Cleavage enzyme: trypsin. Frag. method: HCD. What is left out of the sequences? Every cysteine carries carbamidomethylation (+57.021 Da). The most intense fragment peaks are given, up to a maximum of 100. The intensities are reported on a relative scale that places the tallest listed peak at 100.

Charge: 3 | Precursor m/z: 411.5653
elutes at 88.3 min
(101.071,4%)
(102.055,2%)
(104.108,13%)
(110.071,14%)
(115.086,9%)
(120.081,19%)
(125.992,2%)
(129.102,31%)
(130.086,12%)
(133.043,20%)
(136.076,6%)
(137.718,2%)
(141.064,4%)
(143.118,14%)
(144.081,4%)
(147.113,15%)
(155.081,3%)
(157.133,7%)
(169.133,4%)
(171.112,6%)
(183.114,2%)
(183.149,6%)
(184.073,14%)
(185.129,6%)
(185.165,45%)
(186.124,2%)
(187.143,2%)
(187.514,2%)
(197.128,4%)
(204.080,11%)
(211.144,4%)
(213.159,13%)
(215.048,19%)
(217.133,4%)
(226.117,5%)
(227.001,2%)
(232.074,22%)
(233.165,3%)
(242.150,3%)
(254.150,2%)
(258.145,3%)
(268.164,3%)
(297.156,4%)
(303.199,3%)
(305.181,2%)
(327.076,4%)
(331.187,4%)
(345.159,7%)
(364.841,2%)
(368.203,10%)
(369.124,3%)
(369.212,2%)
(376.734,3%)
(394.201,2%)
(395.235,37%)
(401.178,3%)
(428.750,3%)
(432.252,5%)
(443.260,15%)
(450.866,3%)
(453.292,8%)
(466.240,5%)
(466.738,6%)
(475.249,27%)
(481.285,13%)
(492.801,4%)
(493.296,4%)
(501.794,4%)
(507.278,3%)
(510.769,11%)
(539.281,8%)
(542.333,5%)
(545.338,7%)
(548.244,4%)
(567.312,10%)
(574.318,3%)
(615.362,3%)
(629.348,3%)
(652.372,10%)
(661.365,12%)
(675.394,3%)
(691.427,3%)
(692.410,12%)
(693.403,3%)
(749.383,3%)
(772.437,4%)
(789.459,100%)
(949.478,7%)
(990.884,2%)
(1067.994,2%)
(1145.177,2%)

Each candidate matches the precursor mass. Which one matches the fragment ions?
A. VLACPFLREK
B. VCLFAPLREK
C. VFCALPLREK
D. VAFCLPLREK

Answer: A (VLACPFLREK). In terms of matched b and y ions, the counts are 11 for A, 4 for B, 4 for C and 5 for D.

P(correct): 0.99
Marked peaks: 147.113 -> y1 +K; 432.252 -> y3 +RE; 545.338 -> y4 +L; 692.410 -> y5 +F; 789.459 -> y6 +P; 395.235 -> y6++; 949.478 -> y7 +C; 475.249 -> y7++; 510.769 -> y8++ +A; 567.312 -> y9++ +L; 213.159 -> b2 +VL; 129.102 -> y1-H2O; 130.086 -> y1-NH3; 258.145 -> y2-H2O; 675.394 -> y5-NH3; 772.437 -> y6-NH3; 466.240 -> y7-H2O++; 466.738 -> y7-NH3++; 185.165 -> a2; 157.133 -> int LA-CO; 185.129 -> int LA; 204.080 -> int AC-CO; 232.074 -> int AC; 345.159 -> int LAC; 102.055 -> E immonium; 120.081 -> F immonium; 133.043 -> C(cam) immonium